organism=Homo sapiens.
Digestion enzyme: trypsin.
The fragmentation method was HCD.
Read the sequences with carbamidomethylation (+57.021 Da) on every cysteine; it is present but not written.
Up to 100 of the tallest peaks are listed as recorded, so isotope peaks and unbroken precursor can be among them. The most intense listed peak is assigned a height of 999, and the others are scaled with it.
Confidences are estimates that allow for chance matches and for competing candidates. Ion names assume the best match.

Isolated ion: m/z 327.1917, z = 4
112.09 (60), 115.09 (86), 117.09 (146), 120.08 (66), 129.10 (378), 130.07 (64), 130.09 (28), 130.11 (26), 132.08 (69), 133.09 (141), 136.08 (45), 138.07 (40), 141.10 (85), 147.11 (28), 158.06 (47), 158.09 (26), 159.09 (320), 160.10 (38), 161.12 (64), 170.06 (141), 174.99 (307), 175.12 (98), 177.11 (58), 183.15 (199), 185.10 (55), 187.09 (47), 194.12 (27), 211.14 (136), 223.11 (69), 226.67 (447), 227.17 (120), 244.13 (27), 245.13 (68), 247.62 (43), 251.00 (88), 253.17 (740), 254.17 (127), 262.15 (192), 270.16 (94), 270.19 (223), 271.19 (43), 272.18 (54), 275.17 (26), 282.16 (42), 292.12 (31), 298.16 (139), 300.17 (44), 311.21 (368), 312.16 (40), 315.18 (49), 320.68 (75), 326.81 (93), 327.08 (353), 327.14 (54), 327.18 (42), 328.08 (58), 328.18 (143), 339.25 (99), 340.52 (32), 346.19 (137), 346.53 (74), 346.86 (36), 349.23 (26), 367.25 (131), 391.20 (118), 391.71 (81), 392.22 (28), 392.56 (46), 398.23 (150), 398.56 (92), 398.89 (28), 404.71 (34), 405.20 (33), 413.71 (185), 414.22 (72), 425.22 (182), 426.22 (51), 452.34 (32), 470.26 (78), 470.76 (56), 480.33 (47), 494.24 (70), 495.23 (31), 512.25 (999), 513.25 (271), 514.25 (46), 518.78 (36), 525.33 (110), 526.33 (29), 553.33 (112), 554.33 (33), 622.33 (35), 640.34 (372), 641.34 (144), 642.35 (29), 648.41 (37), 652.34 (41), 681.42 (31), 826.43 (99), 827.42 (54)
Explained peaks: y4 at 512.25; b2-NH3 at 253.17; y5 at 640.34; immonium W at 159.09; y4 13C at 513.25; b2 at 270.19; internal PL-CO at 183.15; y2 at 262.15; y6^2 at 413.71; y3 at 425.22; y9^3 at 398.23; y5 13C at 641.34; y8^3 at 346.19; internal PL at 211.14; b3 at 367.25; b2-NH3 13C at 254.17; internal RPLW at 553.33; y6 at 826.43; a3 at 339.25; y1 at 175.12; y9^3 13C at 398.56; y7^2 at 470.26; y5^2 at 320.68; y8^3 13C at 346.53; y6^2 13C at 414.22; y4-H2O at 494.24; y2-NH3 at 245.13; immonium R-NH3 at 112.09; y7^2 13C at 470.76; y6 13C at 827.42; internal LW-CO at 272.18; y3 13C at 426.22; internal WK at 315.18; b4 at 480.33; y4 13C2 at 514.25; immonium Y at 136.08; internal LW at 300.17; y4-H2O^2 at 247.62; b2 13C at 271.19; y5-NH3^2 at 312.16; immonium W 13C at 160.10; y8^2 at 518.78; y8^3 13C2 at 346.86; y5-H2O at 622.33; y6-H2O^2 at 404.71; internal RPLW 13C at 554.33; y6-NH3^2 at 405.20; a4 at 452.34; y5 13C2 at 642.35; y9^3 13C2 at 398.89; y1-NH3 at 158.09; b3-H2O at 349.23
Best hit: LRPLWKSYSR (0.99)
Modified residues: none
Theoretical neutral mass: 1304.7353 Da
Mass error: +1.8 ppm
Intensity explained: 58%
Order taken from the database: none